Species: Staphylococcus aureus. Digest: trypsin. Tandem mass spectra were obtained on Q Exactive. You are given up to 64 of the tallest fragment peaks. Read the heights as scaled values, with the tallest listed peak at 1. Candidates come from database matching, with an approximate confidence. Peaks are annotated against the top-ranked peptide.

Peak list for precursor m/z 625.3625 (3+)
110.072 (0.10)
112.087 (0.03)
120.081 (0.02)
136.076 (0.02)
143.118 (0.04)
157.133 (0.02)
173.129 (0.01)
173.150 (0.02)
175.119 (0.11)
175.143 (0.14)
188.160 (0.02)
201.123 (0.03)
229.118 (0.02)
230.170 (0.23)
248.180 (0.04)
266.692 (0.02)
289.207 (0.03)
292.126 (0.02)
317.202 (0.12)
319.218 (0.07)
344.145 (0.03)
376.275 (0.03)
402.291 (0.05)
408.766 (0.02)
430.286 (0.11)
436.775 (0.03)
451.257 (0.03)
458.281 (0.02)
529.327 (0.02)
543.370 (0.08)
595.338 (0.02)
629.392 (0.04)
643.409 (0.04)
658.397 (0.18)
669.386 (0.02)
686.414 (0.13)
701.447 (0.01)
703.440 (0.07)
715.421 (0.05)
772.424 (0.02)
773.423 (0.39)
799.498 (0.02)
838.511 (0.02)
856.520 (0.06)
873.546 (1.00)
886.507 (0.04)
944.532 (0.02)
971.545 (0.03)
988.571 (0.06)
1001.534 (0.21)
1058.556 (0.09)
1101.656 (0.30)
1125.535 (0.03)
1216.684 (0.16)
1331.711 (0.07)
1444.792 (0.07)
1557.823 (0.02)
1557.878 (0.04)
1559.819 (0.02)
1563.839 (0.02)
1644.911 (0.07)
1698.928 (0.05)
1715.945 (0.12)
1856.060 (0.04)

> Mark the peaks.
{"873.546": "y6", "773.423": "b5", "1101.656": "y8", "230.170": "whole tag", "1001.534": "b7", "658.397": "b4", "1216.684": "y9", "686.414": "y4-NH3", "317.202": "b1", "175.119": "y1", "430.286": "b2", "1058.556": "b8", "543.370": "b3", "1444.792": "y11", "703.440": "y4", "1331.711": "y10", "856.520": "y6-NH3", "988.571": "y7", "402.291": "a2", "886.507": "b6", "1557.878": "y12", "629.392": "y3-NH3", "971.545": "y7-NH3", "289.207": "a1", "344.145": "int LDD", "112.087": "R-NH3 immonium", "201.123": "int LD-CO", "799.498": "y5-NH3", "229.118": "int LD", "408.766": "y5(2+)", "529.327": "int GNK(+229.16)", "266.692": "y2(2+)"}

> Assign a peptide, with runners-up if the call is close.
(+229.16)-SILDDIDGIGNK(+229.16)R, near certain

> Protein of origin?
UvrABC system protein C (uvrC, P67428), residues 540 to 552.

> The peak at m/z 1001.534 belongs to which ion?
The peak at m/z 1001.534 is b7: the first 7 residues (SILDDID), charge 1+.